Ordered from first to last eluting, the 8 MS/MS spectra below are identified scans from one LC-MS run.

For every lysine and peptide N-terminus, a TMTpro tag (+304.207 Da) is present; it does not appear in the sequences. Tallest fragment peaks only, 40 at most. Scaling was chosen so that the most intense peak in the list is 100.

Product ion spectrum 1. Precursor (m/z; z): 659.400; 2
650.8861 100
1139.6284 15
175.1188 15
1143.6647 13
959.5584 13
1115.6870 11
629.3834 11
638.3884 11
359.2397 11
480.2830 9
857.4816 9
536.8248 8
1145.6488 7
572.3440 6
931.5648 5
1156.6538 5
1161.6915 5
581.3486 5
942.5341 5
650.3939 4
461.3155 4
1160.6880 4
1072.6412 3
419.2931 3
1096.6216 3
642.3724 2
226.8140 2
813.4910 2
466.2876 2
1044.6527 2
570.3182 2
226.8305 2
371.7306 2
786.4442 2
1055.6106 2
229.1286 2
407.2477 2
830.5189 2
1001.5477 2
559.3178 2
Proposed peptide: RAQVAELAR (prob. 99%)
Chemical formula: C50[13C]7H101N17[15N]2O16 | Monoisotopic mass: 1316.7849 Da | Order not fixed by the main ion series: Q3-V4
Fragment ions:
parent-NH3++ 650.8861
y1 175.1188
b6 959.5584
y3 359.2397
b6++ 480.2830
y8 857.4816
b7++ 536.8248
b8++ 572.3440
a6 931.5648
b6-NH3 942.5341
parent-H2O++ 650.3939
b1 461.3155
b7 1072.6412
b5-NH3 813.4910
a7 1044.6527
b4-NH3++ 371.7306
y7 786.4442
b7-NH3 1055.6106
y2-NH3 229.1286
b5-NH3++ 407.2477
b5 830.5189
y5 559.3178

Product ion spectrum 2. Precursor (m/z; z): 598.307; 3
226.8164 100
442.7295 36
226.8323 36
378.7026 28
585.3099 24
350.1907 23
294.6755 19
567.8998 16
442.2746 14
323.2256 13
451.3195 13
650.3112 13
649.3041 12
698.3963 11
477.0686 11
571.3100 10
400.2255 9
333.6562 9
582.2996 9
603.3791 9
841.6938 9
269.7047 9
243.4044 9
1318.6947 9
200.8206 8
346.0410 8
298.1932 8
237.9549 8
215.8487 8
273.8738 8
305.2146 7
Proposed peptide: HEQGAGFIAQGM[+15.9949]AR (prob. 90%)
Chemical formula: C70[13C]7H122N22[15N]2O23S | Monoisotopic mass: 1791.9011 Da | Order not fixed by the main ion series: A5-G6, F7-I8, A9-R14
Fragment ions:
b6++ 442.7295
b4++ 378.7026
y6-CH4SO 585.3099
b3++ 350.1907
b1 442.2746
y6 649.3041
y7-CH4SO 698.3963
b2 571.3100
whole tag 305.2146

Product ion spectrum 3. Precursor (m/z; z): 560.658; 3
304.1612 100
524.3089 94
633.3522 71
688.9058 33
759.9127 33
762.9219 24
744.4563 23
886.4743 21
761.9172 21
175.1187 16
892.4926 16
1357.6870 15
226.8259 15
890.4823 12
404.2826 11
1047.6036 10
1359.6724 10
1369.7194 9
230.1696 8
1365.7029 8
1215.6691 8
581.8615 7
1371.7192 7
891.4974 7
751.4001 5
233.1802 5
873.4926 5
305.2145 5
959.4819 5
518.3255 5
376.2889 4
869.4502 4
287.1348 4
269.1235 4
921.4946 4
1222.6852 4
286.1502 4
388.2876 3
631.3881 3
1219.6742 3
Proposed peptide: VNDPKVDER (prob. 99%)
Chemical formula: C60[13C]14H124N16[15N]4O23 | Monoisotopic mass: 1678.9499 Da | Order not fixed by the main ion series: P4-K5
Fragment ions:
y2 304.1612
y6++ 524.3089
b3 633.3522
b7++ 688.9058
DPKV internal 744.4563
y1 175.1187
b1 404.2826
y6 1047.6036
b5++ 581.8615
whole tag 305.2145
b2 518.3255
a1 376.2889
y2-NH3 287.1348
y2-H2O 286.1502
b6++ 631.3881

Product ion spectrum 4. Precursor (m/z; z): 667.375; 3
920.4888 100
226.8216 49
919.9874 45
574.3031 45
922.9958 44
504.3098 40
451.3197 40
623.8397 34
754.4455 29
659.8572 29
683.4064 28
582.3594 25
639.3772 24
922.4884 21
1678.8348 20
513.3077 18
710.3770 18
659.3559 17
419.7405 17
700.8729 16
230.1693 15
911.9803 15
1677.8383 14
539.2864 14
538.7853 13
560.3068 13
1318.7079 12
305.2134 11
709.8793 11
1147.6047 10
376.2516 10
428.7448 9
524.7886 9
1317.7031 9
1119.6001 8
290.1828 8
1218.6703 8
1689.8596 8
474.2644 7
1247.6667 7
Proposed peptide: ERQQETAVATMK (prob. 98%)
Chemical formula: C72[13C]14H148N20[15N]4O27S | Monoisotopic mass: 1999.1018 Da | Order not fixed by the main ion series: E1-T6
Fragment ions:
b7++ 574.3031
y1 451.3197
b8++ 623.8397
y4 754.4455
y3 683.4064
y2 582.3594
b10++ 13C 710.3770
b9++ 659.3559
b10-H2O++ 700.8729
b6++ 13C 539.2864
b6++ 538.7853
b9 13C 1318.7079
whole tag 305.2134
b10++ 709.8793
b7 1147.6047
b9 1317.7031
a7 1119.6001

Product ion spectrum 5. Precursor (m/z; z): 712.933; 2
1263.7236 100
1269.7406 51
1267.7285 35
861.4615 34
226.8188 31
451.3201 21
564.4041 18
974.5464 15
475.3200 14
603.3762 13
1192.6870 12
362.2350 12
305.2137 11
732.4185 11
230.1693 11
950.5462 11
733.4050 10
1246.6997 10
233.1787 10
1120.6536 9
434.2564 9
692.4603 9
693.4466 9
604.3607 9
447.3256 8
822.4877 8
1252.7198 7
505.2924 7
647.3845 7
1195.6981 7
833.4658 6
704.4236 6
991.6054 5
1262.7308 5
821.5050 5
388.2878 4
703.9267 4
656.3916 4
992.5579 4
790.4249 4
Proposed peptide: EAVEGAKL (prob. 99%)
Chemical formula: C51[13C]14H111N11[15N]4O19 | Monoisotopic mass: 1423.8532 Da | Order not fixed by the main ion series: none
Fragment ions:
b6 861.4615
y2 564.4041
whole tag 305.2137
b4 733.4050
b1 434.2564
y4 692.4603
b3 604.3607
b2 505.2924
b7++ 647.3845
a6 833.4658
parent-NH3++ 704.4236
y7 991.6054
y5 821.5050
parent-H2O++ 703.9267
b5 790.4249

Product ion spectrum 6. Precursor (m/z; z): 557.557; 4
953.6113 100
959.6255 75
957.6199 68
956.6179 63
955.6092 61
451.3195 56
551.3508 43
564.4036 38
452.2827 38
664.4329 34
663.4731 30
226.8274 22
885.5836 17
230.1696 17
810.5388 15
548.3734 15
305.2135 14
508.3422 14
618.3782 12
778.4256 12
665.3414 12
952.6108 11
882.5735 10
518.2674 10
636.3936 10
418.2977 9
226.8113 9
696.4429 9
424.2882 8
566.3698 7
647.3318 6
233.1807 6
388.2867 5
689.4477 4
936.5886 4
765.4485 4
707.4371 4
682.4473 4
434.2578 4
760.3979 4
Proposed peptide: EGSSLLGSDAGELAGAGK (prob. 90%)
Chemical formula: C82[13C]14H161N21[15N]4O34 | Monoisotopic mass: 2226.1989 Da | Order not fixed by the main ion series: G2-S4, L6-L13, G15-A16
Fragment ions:
y1 451.3195
whole tag 305.2135
y2 508.3422
b5 778.4256
b4 665.3414
y4 636.3936
b4-H2O 647.3318
y5 707.4371
b1 434.2578

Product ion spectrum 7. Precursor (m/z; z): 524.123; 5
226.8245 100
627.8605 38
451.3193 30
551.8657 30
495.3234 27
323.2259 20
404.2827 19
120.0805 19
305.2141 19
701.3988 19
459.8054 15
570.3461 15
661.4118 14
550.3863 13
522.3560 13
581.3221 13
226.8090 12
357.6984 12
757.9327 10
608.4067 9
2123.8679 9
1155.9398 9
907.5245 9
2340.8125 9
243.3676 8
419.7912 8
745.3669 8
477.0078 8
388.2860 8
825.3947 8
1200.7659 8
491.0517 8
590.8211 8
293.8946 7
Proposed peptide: VESSKDFLIATLKPR (prob. 99%)
Chemical formula: C101[13C]21H205N23[15N]6O32 | Monoisotopic mass: 2615.5832 Da | Order not fixed by the main ion series: E2-K5, T11-R15
Fragment ions:
b6++ 627.8605
y7++ 551.8657
y6++ 495.3234
b1 404.2827
imm(F) 120.0805
whole tag 305.2141
b7++ 701.3988
y5++ 459.8054
b5++ 570.3461
b8++ 757.9327
y8++ 608.4067

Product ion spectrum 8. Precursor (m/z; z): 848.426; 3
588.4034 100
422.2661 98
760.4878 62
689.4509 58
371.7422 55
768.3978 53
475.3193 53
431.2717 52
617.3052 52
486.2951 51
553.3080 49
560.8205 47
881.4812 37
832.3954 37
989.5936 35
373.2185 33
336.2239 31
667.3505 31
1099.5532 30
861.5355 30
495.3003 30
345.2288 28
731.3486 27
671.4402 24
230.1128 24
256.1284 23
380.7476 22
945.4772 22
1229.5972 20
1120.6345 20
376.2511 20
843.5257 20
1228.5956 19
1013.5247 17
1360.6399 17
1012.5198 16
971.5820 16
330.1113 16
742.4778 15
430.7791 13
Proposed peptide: AVITATQMMESMITNPM[+15.9949]PTR (prob. 99%)
Chemical formula: C100[13C]7H184N26[15N]2O34S4 | Monoisotopic mass: 2542.2588 Da | Order not fixed by the main ion series: M9-M12, P16-M17, P18-R20
Fragment ions:
b3 588.4034
b5 760.4878
b4 689.4509
y7-CH4SO 768.3978
b2 475.3193
y5 617.3052
y5-CH4SO 553.3080
y8-CH4SO 881.4812
y7 832.3954
b7 989.5936
y3 373.2185
y6-CH4SO 667.3505
y10-CH4SO 1099.5532
b6 861.5355
y6 731.3486
b4-H2O 671.4402
TQ internal 230.1128
y8 945.4772
y11-CH4SO 13C 1229.5972
b8 1120.6345
b1 376.2511
b6-H2O 843.5257
y11-CH4SO 1228.5956
y9-CH4SO 13C 1013.5247
y9-CH4SO 1012.5198
b7-H2O 971.5820
b5-H2O 742.4778

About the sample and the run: The peptides result from digestion with trypsin. These spectra were measured on Orbitrap Fusion Lumos.